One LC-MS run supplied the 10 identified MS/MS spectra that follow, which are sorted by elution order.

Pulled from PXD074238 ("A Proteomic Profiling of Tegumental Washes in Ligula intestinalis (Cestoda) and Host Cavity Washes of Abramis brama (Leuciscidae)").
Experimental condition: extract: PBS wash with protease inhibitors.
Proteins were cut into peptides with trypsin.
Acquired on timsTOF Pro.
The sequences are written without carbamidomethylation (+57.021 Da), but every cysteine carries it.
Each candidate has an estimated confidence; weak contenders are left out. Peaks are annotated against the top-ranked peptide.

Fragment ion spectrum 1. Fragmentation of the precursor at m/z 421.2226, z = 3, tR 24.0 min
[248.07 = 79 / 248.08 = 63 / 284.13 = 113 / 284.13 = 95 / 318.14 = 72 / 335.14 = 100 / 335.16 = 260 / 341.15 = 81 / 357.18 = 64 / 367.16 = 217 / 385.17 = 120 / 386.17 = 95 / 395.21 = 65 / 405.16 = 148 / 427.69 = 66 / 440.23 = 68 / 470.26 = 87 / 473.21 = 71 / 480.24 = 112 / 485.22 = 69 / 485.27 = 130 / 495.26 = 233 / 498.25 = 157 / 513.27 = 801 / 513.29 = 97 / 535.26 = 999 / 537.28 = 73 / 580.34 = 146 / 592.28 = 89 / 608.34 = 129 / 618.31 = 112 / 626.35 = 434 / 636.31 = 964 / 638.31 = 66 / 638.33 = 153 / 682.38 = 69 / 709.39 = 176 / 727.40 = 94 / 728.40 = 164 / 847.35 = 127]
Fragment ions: 535.26 is y4 | 636.31 is y5 | 513.27 is b5 | 626.35 is b6 | 495.26 is b5-H2O | 709.39 is b7-H2O | 498.25 is internal PGETL | 405.16 is y3-NH3 | 485.27 is a5 | 608.34 is b6-H2O | 385.17 is internal PGET | 618.31 is y5-H2O | 727.40 is b7 | 248.07 is internal SC
Call: KPGETLTLSCR - 90%
Modifications: only the fixed ones | Chemical formula: C52H92N16O18S | Monoisotopic mass: 1260.6496 Da | Error: -2.9 ppm | Share of listed intensity explained: 63%

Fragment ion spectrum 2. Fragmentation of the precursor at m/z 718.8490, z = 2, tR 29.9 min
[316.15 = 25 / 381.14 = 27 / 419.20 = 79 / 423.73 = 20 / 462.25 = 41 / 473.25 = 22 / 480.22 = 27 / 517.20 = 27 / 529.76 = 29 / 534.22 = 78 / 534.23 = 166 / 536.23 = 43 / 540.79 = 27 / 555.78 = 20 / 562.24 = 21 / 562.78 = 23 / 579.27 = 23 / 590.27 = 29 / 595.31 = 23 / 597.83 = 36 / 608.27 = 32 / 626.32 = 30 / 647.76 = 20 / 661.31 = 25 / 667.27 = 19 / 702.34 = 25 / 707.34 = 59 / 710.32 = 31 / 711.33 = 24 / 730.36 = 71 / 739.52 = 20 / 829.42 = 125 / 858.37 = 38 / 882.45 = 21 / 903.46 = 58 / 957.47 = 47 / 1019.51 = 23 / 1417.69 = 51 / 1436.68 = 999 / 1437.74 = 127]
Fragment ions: 1436.68 is parent | 534.23 is b4 | 829.42 is b7 | 419.20 is b3 | 730.36 is b6 | 707.34 is y6 | 903.46 is y8 | 957.47 is b8 | 608.27 is y5 | 710.32 is parent-NH3 2+ | 626.32 is internal PVVQSD | 590.27 is y5-H2O | 517.20 is b4-NH3 | 480.22 is y4
Call: RFDDPVVQSDMK - 90%
Modifications: none | Chemical formula: C61H97N17O21S | Monoisotopic mass: 1435.6766 Da | Error: +4.8 ppm | Share of listed intensity explained: 68%

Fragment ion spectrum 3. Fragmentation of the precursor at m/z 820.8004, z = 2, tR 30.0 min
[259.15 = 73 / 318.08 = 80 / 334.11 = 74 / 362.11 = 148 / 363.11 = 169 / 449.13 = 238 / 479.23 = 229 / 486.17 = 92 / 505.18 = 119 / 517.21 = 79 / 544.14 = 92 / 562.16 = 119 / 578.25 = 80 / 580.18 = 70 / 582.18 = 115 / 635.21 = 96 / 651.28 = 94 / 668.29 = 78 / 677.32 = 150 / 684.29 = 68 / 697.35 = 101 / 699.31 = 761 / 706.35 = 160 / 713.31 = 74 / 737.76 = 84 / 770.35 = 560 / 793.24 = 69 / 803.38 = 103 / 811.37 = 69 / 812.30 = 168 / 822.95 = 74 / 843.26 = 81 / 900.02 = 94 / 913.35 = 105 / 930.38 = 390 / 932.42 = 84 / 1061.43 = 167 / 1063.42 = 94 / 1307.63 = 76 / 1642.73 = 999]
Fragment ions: 699.31 is y6 | 770.35 is y7 | 930.38 is y8 | 449.13 is b4 | 479.23 is y4 | 812.30 is parent-NH3 2+ | 1061.43 is y9 | 706.35 is y7-CH4SO | 362.11 is b3 | 562.16 is b5-H2O | 913.35 is y8-NH3 | 334.11 is a3 | 580.18 is b5
Call: MDDSMMCAGYM[Oxidation]QGK - 99%
Modifications: oxidation on M11 | Chemical formula: C63H101N17O24S5 | Monoisotopic mass: 1639.5809 Da | Error: +3.3 ppm | Share of listed intensity explained: 48%

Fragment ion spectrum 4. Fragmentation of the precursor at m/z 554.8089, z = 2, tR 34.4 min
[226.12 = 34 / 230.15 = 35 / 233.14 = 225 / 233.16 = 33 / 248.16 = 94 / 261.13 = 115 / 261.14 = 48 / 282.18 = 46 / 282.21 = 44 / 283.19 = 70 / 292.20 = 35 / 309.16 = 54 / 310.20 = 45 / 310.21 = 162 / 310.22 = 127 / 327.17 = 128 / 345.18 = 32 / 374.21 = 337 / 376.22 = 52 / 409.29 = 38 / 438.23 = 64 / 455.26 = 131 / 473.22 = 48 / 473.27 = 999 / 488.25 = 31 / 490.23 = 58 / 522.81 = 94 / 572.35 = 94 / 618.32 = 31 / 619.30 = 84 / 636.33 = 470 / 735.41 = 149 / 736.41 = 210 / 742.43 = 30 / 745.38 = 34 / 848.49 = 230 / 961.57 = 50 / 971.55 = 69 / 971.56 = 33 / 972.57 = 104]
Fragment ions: 473.27 is b4 | 636.33 is b5 | 374.21 is b3 | 848.49 is y7 | 233.14 is a2 | 310.21 is b3-CH4SO | 735.41 is y6 | 455.26 is y4-H2O | 327.17 is internal PQT | 261.13 is b2 | 522.81 is parent-CH4SO 2+ | 572.35 is b5-CH4SO | 248.16 is y2 | 619.30 is y5-NH3 | 490.23 is internal YPQT | 309.16 is internal PQT-H2O | 376.22 is y3 | 961.57 is y8 | 230.15 is y2-H2O | 226.12 is internal PQ | 488.25 is internal VYPQ | 618.32 is b5-H2O
Call: M[Oxidation]LIVYPQTK - 99%
Modifications: oxidation on M1 | Chemical formula: C51H85N11O14S | Monoisotopic mass: 1107.5998 Da | Error: +3.1 ppm | Share of listed intensity explained: 77%

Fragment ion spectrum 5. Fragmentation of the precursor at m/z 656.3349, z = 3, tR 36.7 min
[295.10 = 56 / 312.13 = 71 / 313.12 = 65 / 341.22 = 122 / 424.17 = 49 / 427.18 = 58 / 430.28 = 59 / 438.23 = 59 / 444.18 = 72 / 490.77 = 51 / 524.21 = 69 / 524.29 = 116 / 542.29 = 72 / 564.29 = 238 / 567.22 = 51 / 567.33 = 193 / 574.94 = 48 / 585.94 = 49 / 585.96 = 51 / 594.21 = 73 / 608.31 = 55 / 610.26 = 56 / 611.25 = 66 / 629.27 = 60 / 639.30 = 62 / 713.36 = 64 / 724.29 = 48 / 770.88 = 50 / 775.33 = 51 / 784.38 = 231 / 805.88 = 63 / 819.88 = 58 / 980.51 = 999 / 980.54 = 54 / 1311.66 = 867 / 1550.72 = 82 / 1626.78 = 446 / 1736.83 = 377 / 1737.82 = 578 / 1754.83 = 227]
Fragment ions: 980.51 is y9 | 1311.66 is y12 | 1626.78 is y15 | 564.29 is y10 2+ | 784.38 is y7 | 567.33 is y5 | 713.36 is y13 2+ | 430.28 is y4
Call: VIKSNNPSFPVGCHVVGR - 90%
Modifications: only the fixed ones | Chemical formula: C86H139N27O24S | Monoisotopic mass: 1966.0207 Da | Error: -19.2 ppm | Share of listed intensity explained: 51%

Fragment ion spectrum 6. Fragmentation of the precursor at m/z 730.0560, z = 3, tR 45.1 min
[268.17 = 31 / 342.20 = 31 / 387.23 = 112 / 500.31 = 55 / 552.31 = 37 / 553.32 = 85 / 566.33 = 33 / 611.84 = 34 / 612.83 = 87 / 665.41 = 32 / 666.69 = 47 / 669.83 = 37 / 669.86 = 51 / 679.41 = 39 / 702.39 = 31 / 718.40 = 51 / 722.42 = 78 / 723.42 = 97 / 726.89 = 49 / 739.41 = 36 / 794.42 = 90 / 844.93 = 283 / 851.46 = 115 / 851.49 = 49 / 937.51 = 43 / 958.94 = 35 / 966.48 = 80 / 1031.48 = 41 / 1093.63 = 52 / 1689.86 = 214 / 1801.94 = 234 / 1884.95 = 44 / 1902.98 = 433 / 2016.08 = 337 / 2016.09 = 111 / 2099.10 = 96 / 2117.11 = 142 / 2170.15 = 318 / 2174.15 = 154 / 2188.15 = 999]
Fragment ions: 2188.15 is parent | 1902.98 is y16 | 2016.08 is y17 | 844.93 is y14 2+ | 1801.94 is y15 | 2117.11 is y18 | 851.46 is y7 | 387.23 is b4 | 2099.10 is y18-H2O | 794.42 is y13 2+ | 966.48 is y8 | 722.42 is y6 | 500.31 is b5 | 1093.63 is b10 | 851.49 is b8 | 1884.95 is y16-H2O | 552.31 is y4 | 611.84 is b11 2+ | 268.17 is b3-H2O
Call: ATLTLTHLNKEDEGLYTLR - 99%
Modifications: none | Chemical formula: C96H158N26O32 | Monoisotopic mass: 2187.1535 Da | Error: -3.4 ppm | Share of listed intensity explained: 67%

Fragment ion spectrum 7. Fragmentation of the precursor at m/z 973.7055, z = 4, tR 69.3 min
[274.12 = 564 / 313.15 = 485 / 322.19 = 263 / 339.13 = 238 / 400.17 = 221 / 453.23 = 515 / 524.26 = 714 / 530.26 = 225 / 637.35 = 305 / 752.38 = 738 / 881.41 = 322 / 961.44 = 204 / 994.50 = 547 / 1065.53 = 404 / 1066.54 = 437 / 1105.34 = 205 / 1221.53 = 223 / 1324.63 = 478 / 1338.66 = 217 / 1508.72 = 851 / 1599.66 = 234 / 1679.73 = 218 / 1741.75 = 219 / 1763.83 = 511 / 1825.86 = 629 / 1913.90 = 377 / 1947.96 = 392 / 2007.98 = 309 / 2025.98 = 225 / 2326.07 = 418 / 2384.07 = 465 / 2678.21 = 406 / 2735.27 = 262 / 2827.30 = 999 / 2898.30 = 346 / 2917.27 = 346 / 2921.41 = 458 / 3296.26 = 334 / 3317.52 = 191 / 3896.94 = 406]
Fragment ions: 2827.30 is b28 | 1508.72 is y13 | 752.38 is y6 | 524.26 is y4 | 1825.86 is b18 | 274.12 is b3 | 994.50 is y8 | 453.23 is y3 | 313.15 is internal PSQ | 1324.63 is y11 | 2384.07 is b24 | 1066.54 is y9 13C | 2678.21 is b27-H2O | 1065.53 is y9 | 2898.30 is b29 | 881.41 is y7 | 2007.98 is b20-H2O | 637.35 is y5 | 322.19 is y2 | 2025.98 is b20
Call: MAAISQSNVNLVGSHCGVSIGEDGPSQMALEDLAMFR - 90%
Modifications: only the fixed ones | Chemical formula: C162H263N47O56S4 | Monoisotopic mass: 3890.8060 Da | Error: -3.4 ppm | Share of listed intensity explained: 63%

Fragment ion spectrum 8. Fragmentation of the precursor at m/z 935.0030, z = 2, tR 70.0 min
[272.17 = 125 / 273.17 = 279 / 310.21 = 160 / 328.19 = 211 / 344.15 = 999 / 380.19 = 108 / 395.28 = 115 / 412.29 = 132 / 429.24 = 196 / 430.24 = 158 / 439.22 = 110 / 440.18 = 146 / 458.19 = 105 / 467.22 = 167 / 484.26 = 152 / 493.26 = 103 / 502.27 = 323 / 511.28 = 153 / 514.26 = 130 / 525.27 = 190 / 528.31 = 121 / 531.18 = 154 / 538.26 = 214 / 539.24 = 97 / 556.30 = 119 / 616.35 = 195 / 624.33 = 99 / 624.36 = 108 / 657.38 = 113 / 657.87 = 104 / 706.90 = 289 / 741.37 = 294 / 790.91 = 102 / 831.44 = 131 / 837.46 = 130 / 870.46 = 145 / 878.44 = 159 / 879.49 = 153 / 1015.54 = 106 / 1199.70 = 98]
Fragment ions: 344.15 is b3 | 502.27 is y4 | 706.90 is y14 2+ | 328.19 is internal DLV | 467.22 is internal SELH | 831.44 is y7 | 556.30 is b5 | 657.38 is y13 2+ | 439.22 is b4-H2O | 1015.54 is y9 | 1199.70 is y11
Call: IDDLVGGLAALSELHAFK - 90%
Modifications: none | Chemical formula: C85H137N21O26 | Monoisotopic mass: 1868.0044 Da | Error: -6.9 ppm | Share of listed intensity explained: 38%

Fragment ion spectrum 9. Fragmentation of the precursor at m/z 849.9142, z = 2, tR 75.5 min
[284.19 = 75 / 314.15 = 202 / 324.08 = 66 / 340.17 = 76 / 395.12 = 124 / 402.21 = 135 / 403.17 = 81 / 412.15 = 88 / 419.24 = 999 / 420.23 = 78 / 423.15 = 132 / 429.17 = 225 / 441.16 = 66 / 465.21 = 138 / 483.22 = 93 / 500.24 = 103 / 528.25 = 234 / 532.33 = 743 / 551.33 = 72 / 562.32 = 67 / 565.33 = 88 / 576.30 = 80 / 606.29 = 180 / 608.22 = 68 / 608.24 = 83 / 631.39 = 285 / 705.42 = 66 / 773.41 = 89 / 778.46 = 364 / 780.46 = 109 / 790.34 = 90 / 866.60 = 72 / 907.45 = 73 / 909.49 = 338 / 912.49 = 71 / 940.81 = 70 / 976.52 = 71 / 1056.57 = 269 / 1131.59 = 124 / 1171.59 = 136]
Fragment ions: 419.24 is y3 | 532.33 is y4 | 778.46 is y6 | 909.49 is y7 | 631.39 is y5 | 1056.57 is y8 | 528.25 is b5 | 429.17 is b4 | 314.15 is b3 | 1171.59 is y9 | 402.21 is y3-NH3 | 500.24 is a5 | 790.34 is b7
Call: ANQDVDFMFVLPFR - 99%
Modifications: none | Chemical formula: C79H115N19O21S | Monoisotopic mass: 1697.8236 Da | Error: -5.7 ppm | Share of listed intensity explained: 63%

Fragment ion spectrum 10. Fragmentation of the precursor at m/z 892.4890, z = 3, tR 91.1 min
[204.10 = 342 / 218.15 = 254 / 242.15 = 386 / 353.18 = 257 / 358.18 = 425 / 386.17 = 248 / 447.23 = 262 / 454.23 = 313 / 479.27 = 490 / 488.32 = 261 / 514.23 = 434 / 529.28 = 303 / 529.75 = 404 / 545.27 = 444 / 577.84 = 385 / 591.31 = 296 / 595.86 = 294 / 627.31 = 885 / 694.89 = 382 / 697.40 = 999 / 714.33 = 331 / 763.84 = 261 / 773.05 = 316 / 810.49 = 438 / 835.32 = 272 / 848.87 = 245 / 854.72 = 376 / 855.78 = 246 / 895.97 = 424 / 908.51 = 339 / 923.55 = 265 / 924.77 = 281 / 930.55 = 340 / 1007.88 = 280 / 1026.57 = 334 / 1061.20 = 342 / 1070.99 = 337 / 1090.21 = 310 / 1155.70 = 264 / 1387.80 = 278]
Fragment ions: 697.40 is y6 | 627.31 is b7 | 810.49 is y7 | 514.23 is b6 | 358.18 is a5 | 1387.80 is y12 | 386.17 is b5
Call: GAAGEQLSFASGLVYSLTLLQATLHK - 90%
Modifications: none | Chemical formula: C121H195N31O37 | Monoisotopic mass: 2674.4330 Da | Error: +4.5 ppm | Share of listed intensity explained: 26%